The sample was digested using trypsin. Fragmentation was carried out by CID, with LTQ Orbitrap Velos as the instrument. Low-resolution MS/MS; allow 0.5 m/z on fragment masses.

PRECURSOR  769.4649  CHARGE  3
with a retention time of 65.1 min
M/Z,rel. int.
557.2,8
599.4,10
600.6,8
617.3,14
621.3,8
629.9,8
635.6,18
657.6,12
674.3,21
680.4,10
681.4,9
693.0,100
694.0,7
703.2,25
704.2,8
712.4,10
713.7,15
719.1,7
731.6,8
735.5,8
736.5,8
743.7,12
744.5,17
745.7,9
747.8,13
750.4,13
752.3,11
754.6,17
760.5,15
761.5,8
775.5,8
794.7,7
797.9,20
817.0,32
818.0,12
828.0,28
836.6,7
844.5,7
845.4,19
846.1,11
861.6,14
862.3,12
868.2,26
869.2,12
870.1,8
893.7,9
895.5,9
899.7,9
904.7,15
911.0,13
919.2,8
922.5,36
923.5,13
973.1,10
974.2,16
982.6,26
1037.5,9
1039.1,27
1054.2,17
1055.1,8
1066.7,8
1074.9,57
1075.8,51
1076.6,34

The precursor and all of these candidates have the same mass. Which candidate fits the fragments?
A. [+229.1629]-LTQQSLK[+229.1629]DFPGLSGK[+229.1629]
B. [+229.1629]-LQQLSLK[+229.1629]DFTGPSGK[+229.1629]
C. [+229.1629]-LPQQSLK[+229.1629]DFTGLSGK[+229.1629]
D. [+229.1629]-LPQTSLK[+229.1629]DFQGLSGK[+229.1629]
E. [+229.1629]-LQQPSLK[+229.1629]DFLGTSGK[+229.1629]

B, [+229.1629]-LQQLSLK[+229.1629]DFTGPSGK[+229.1629]. Matches among the b and y ions: 5 for A, 15 for B, 3 for C, 8 for D and 4 for E.

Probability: 0.99
Annotated peaks: {"617.3": "y(4)", "674.3": "y(5) +G", "775.5": "y(6) +T", "922.5": "y(7) +F", "1037.5": "y(8) +D", "754.6": "y(10)++ +LK[+229.1629]", "797.9": "y(11)++ +S", "982.6": "y(14)++ +QQL", "712.4": "b(4)", "635.6": "b(7)++ +SLK[+229.1629]", "693.0": "b(8)++ +D", "817.0": "b(10)++ +FT", "895.5": "b(6)-NH3", "836.6": "b(11)-H2O++", "845.4": "b(11)++ or y(12)-H2O++", "923.5": "y(7) M+1"}